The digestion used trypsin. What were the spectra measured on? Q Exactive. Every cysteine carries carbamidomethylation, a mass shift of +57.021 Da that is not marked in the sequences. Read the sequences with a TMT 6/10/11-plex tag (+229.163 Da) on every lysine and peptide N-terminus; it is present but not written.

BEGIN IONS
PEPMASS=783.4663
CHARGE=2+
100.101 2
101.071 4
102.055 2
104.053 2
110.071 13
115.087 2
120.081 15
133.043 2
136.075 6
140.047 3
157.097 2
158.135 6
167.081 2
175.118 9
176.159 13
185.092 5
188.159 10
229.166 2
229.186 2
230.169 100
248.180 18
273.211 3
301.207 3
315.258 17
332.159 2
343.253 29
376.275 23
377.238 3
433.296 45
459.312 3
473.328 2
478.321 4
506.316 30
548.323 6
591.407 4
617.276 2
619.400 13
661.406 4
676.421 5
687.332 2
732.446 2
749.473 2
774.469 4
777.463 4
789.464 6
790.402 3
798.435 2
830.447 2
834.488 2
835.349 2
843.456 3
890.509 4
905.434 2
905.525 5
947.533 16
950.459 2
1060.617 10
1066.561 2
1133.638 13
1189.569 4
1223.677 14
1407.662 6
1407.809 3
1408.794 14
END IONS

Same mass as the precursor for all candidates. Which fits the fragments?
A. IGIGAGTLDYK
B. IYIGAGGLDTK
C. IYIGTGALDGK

C fits best. The b and y ion matches total 3 for A, 9 for B and 18 for C.

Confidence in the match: very strong, 99%
Fragment ions:
| m/z | ion |
|---|---|
| 136.075 | imm Y |
| 230.169 | tag ion |
| 315.258 | a1 |
| 343.253 | b1 |
| 376.275 | y1 |
| 433.296 | y2 |
| 478.321 | a2 |
| 506.316 | b2 |
| 548.323 | y3 |
| 591.407 | a3 |
| 619.400 | b3 |
| 661.406 | y4 |
| 676.421 | b4 |
| 732.446 | y5 |
| 749.473 | a5 |
| 777.463 | b5 |
| 789.464 | y6 |
| 834.488 | b6 |
| 890.509 | y7 |
| 905.525 | b7 |
| 947.533 | y8 |
| 1060.617 | y9 |
| 1133.638 | b9 |
| 1223.677 | y10 |